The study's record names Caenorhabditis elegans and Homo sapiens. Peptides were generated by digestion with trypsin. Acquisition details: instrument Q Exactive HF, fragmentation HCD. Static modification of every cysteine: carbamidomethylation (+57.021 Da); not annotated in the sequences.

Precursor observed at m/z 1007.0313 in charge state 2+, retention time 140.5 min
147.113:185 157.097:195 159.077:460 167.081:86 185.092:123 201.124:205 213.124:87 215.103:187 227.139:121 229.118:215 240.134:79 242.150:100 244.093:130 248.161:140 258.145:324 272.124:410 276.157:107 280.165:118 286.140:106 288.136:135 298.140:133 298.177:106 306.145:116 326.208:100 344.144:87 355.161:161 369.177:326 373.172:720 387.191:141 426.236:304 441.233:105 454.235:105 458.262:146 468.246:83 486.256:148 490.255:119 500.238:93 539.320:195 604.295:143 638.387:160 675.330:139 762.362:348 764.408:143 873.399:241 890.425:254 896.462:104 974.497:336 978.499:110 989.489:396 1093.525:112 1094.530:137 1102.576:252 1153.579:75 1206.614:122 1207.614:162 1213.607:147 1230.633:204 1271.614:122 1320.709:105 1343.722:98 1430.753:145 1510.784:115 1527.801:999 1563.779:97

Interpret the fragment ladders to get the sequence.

The uncharged mass of the precursor at m/z 1007.0313 (2+) is 2012.048 Da.

Series: y; read from: C-terminus; start: water plus a proton (19.018):
y1 147.113: +128.095 = K
y2 276.157: +129.044 = E
y4 490.255: +214.098 = perhaps D + V (order unknown)
y5 604.295: +114.040 = N
y6 675.330: +71.035 = A
y7 762.362: +87.032 = S
y8 890.425: +128.063 = Q
y9 989.489: +99.064 = V
y10 1102.576: +113.087 = L/I
y11 1230.633: +128.057 = Q
y12 1343.722: +113.089 = L/I
y13 1430.753: +87.031 = S
y14 1527.801: +97.048 = P
From the final y ion to the whole peptide (MH+): 485.25 = a stretch that the mass alone does not identify

For the b series, read from the N-terminus and start from a proton (1.007):
b2 159.077: +158.070 = perhaps A + S, or G + T (order unknown)
b3 258.145: +99.068 = V
b4 373.172: +115.027 = D
b5 486.256: +113.084 = L/I

Combined: [158.070]VDLPSLQLVQSAN[214.098]EK. These steps give only the mass of each gap. Mass does not tell L from I, so L stands for either.

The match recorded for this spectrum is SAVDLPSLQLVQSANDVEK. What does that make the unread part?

Gap 158.070 -> SA (158.069)
Gap 214.098 -> DV (214.095)
Calculated mass 2012.043 Da; observed 2012.048 Da.

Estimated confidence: 99%
Annotated peaks: 147.113 y1+, 157.097 internal PS-CO, 159.077 b2+, 167.081 internal PS-H2O, 185.092 internal PS, 201.124 internal SL, 215.103 internal VD, 229.118 internal DL, 240.134 b3-H2O+, 242.150 internal LQ, 258.145 b3+, 276.157 y2+, 280.165 internal LPS-H2O, 286.140 internal AVD, 298.177 internal LPS, 344.144 internal DVE, 355.161 b4-H2O+, 373.172 b4+, 426.236 internal PSLQ, 458.262 a5+, 468.246 b5-H2O+, 486.256 b5+, 490.255 y4+, 539.320 internal PSLQL, 604.295 y5+, 638.387 internal PSLQLV, 675.330 y6+, 762.362 y7+, 764.408 y14++, 873.399 y8-NH3+, 890.425 y8+, 989.489 y9+, 1102.576 y10+, 1213.607 y11-NH3+, 1230.633 y11+, 1320.709 b13-H2O+, 1343.722 y12+, 1430.753 y13+, 1510.784 y14-NH3+, 1527.801 y14+